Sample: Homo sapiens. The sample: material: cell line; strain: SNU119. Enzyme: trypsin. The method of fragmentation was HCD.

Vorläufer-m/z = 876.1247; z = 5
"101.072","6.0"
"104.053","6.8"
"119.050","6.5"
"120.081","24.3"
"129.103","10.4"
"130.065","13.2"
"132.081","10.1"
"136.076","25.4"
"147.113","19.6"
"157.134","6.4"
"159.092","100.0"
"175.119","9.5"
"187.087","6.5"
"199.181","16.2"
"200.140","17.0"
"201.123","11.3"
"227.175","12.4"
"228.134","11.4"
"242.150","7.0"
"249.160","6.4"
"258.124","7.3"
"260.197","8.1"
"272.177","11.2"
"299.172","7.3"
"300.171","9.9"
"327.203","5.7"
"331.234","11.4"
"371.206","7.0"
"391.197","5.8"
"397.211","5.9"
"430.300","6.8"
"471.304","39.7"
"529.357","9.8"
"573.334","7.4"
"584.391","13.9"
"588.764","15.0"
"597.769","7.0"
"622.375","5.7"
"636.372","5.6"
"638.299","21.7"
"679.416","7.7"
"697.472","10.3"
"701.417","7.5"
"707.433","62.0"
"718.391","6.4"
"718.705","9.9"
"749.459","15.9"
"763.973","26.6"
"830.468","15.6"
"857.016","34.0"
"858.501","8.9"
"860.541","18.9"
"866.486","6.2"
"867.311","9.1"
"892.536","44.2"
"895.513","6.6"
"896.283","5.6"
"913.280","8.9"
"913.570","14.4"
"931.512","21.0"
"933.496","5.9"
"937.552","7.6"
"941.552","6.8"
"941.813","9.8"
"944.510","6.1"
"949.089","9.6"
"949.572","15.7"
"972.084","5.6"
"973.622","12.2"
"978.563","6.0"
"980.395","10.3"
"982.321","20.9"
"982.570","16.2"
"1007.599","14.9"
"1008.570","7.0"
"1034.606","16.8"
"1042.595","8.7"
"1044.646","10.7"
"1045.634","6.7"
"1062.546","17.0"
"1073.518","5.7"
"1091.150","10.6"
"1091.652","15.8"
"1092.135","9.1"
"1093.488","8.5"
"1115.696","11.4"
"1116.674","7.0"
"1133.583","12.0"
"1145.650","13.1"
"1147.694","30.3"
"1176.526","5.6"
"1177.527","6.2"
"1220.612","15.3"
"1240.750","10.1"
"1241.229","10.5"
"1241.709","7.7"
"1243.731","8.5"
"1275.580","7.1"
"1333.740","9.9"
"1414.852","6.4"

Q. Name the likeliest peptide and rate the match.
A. {"LLGPPASLPGLEVLWSPRALLLWLAWLGLQAALYLLPARK": "99%"}

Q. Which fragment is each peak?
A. 159.092 imm(W), 707.433 y13^2, 892.536 y16^2, 471.304 y4, 857.016 y15^2, 1147.694 b22^2, 763.973 y14^2, 136.076 imm(Y), 147.113 y1, 860.541 y7, 1034.606 b20^2, 199.181 a2, 749.459 b8, 1091.652 b21^2 isotope, 584.391 y5, 1145.650 b12, 227.175 b2, 973.622 y8, 1115.696 y10, 201.123 SL internal, 272.177 LW-CO internal, 1044.646 y9, 1091.150 b21^2, 129.103 y1-H2O, 697.472 y6, 300.171 LW internal, 949.089 y17^2, 299.172 GLQ internal, 258.124 AW internal, 242.150 LQ internal, 371.206 WLA internal, 101.072 imm(Q), 397.211 PGLE internal, 622.375 y11^2, 636.372 b7

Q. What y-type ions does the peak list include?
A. y1, y4, y5, y6, y7, y8, y9, y10, y11, y13, y14, y15, y16 and y17.